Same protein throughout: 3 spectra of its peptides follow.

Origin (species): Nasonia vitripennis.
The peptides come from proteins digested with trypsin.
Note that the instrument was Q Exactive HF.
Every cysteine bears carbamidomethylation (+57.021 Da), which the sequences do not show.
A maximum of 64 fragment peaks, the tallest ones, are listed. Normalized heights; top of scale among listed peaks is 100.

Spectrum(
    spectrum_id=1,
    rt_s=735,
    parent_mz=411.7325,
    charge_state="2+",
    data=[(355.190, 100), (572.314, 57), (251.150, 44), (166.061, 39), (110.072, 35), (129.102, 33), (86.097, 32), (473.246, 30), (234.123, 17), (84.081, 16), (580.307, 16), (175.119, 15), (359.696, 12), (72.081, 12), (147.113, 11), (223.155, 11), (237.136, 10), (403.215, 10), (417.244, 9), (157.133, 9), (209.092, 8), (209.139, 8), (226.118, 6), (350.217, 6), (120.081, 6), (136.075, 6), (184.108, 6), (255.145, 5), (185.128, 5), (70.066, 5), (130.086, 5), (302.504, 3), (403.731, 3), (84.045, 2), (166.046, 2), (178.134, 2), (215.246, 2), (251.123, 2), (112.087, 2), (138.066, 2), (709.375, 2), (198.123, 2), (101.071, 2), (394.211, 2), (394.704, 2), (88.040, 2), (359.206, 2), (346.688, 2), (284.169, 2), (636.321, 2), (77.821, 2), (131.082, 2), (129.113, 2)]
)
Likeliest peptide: IHVNSPR, near certain, 99%
Labelled peaks:
y6(2+)	355.190
y5	572.314
b2	251.150
imm H	110.072
imm L/I	86.097
y4	473.246
y1	175.119
imm V	72.081
a2	223.155
int. HV	237.136
p-17(2+)	403.215
int. HV-28	209.139
b3	350.217
y2-17	255.145
imm P	70.066
imm R-17	112.087
y6	709.375
y3	359.206
imm R	129.113

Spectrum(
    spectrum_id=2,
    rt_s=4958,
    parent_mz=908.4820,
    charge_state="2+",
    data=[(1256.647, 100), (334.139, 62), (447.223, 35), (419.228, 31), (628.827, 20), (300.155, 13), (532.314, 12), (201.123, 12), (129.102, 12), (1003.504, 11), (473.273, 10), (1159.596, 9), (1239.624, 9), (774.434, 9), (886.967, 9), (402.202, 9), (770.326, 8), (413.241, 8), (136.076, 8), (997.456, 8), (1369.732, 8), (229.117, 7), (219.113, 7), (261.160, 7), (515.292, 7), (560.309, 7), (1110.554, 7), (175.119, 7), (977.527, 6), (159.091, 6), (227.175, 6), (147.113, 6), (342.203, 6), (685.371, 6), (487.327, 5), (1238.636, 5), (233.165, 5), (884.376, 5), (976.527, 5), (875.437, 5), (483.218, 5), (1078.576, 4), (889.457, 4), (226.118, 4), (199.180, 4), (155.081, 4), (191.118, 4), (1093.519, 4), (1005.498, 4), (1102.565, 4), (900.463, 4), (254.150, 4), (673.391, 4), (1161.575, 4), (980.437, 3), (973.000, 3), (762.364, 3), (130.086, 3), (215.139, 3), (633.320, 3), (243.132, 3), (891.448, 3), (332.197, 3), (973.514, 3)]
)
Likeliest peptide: FADILPGVNDTADNLLK, near certain, 99%
Labelled peaks:
y12	1256.647
b3	334.139
b4	447.223
a4	419.228
y12(2+)	628.827
int. ADI	300.155
a5	532.314
int. DI-28	201.123
y1-18	129.102
y9	1003.504
y11	1159.596
y12-17	1239.624
y7	774.434
int. ADIL	413.241
y13	1369.732
int. DI	229.117
b2	219.113
b5	560.309
int. IL	227.175
y1	147.113
int. DIL	342.203
y13(2+)	685.371
y4	487.327
y12-18	1238.636
int. PGVND	483.218
y8	889.457
int. IL-28	199.180
int. PG	155.081
a2	191.118
y10	1102.565
int. PGV	254.150
y6	673.391
y1-17	130.086

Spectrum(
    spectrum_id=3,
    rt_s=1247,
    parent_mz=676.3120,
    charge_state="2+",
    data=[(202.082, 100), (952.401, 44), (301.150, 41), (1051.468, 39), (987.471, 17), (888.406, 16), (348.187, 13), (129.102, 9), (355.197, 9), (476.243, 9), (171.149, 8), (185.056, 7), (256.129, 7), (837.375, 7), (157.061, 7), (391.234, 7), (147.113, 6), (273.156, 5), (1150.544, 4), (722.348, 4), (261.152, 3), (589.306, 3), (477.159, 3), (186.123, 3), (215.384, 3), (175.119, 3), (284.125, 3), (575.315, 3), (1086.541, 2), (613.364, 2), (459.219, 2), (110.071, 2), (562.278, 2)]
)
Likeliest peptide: SNVVDDM(ox)VQSNK, near certain, 99%
Labelled peaks:
b2	202.082
y8	952.401
b3	301.150
y9	1051.468
y9-64	987.471
y8-64	888.406
y3	348.187
y1-18	129.102
y4	476.243
b2-17	185.056
y7	837.375
y1	147.113
a3	273.156
y10	1150.544
y6	722.348
y2	261.152
b3-17	284.125
y5	575.315
y10-64	1086.541
y4-17	459.219

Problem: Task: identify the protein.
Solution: inositol-3-phosphate synthase (100120488, A0A7M7G4S9).

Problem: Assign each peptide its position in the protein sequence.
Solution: IHVNSPR (6-12), FADILPGVNDTADNLLK (236-252), SNVVDDMVQSNK (360-371).

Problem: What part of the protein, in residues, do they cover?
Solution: The covered part amounts to 36 of 522 residues (7%).